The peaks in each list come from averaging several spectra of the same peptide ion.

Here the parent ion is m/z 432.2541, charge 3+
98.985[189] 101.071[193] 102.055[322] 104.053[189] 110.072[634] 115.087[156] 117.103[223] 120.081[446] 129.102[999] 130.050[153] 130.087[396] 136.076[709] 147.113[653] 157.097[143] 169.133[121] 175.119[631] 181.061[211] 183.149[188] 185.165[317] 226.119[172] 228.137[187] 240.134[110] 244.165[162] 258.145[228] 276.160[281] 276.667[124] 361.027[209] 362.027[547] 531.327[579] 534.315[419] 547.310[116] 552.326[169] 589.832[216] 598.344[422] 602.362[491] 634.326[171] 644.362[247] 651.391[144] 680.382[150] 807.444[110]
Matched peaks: {"101.071": "imm Q", "102.055": "imm E", "129.102": "y1-18", "130.087": "y1-17", "147.113": "y1", "228.137": "b2", "258.145": "y2-18", "276.667": "b5(2+)", "534.315": "y10(2+)", "547.310": "y5", "552.326": "b5", "589.832": "y11-17(2+)", "598.344": "y11(2+)", "644.362": "y6", "651.391": "b6"}
Sequence: VQARPVPSALEK
Match confidence: 0.99
Could also be: none found
Modifications: none
Formula: C57H99N17O17
Matched intensity: 40%
Cleavages seen: 6 of 11
From protein: DNA polymerase III subunit tau (dnaX, P06710)
Organism: Escherichia coli
Stretches of unproven order: A3-P5, S8-E11

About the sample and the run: The specimen is from Escherichia coli. MS/MS fragmentation: HCD.